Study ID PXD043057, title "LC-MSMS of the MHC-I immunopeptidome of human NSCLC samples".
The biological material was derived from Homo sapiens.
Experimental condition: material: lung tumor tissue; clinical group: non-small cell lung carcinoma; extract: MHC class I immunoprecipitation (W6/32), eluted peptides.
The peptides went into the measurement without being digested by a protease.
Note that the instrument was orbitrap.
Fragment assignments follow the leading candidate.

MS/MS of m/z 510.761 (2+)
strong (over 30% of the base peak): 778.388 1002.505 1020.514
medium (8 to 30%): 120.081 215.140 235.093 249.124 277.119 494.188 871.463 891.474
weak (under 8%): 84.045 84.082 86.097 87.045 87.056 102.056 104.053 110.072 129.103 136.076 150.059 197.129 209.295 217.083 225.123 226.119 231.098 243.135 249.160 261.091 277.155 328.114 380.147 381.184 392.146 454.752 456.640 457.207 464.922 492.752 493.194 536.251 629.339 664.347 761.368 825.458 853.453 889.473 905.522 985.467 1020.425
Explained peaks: y1 150.059, y3 380.147, y4 536.251, y5 664.347, y6 778.388, y7 891.474, b2 243.135, b7 871.463, y2-18 261.091, y6-17 761.368, y6-17^2+ 381.184, b2-18 225.123, b7-18 853.453, a1 102.056, a2 215.140, precursor 1020.514, E-18 immonium 84.045, K-17 immonium 84.082, L/I immonium 86.097, N immonium 87.056, M immonium 104.053
Assignment: EINKRTEM (99%)
Calculated mass: 1019.5070 Da
From protein: Keratin, type II cytoskeletal 8 (KRT8, P05787)
Residues: 182-189
Order not shown by the fragments: T6-E7